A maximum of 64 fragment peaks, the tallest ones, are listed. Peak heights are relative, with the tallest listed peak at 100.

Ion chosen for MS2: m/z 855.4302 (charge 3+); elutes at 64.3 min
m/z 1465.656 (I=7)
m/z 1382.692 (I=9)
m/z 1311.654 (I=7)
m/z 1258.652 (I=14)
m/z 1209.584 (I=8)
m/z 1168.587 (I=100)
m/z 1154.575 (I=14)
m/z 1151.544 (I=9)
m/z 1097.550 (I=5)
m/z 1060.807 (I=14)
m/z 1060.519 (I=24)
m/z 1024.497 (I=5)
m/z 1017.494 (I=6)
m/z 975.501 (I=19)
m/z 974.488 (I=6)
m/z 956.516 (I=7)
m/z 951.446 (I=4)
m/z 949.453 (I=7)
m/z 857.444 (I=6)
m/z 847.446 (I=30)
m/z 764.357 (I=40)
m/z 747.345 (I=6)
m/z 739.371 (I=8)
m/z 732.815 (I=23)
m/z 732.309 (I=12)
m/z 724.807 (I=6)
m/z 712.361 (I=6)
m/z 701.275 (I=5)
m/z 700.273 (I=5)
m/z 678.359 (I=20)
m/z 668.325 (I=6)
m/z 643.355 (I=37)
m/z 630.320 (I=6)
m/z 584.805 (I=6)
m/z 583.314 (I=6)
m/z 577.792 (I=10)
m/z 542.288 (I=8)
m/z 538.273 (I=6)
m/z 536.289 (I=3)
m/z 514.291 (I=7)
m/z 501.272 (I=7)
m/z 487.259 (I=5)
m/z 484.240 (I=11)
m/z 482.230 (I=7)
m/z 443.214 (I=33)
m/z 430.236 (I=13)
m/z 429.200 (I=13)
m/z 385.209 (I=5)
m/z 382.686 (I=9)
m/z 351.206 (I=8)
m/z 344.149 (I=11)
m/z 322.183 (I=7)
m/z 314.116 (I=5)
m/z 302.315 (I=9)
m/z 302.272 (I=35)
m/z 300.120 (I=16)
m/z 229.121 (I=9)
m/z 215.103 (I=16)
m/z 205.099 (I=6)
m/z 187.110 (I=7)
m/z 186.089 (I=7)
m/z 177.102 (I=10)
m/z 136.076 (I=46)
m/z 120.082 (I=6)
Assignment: GQPGPVGPQGYNGPP[+15.9949]GLQGFP[+15.9949]GLQGR (uncertain, 40%)
Ion assignments: {"643.355": "y6", "322.183": "y6(2+)", "847.446": "y8 +GF", "975.501": "y9 +Q", "1258.652": "y12 +P[+15.9949]GL", "678.359": "y13(2+) +P", "186.089": "b2 +GQ", "536.289": "b6", "1209.584": "b13", "351.206": "int(PGPV)", "120.082": "immonium F", "136.076": "immonium Y"}

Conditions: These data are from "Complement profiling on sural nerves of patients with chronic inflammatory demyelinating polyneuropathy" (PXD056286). The sample was obtained from Homo sapiens. Sample conditions: material: sural nerve. The sample was digested using trypsin. Acquisition details: instrument Q Exactive HF, fragmentation HCD.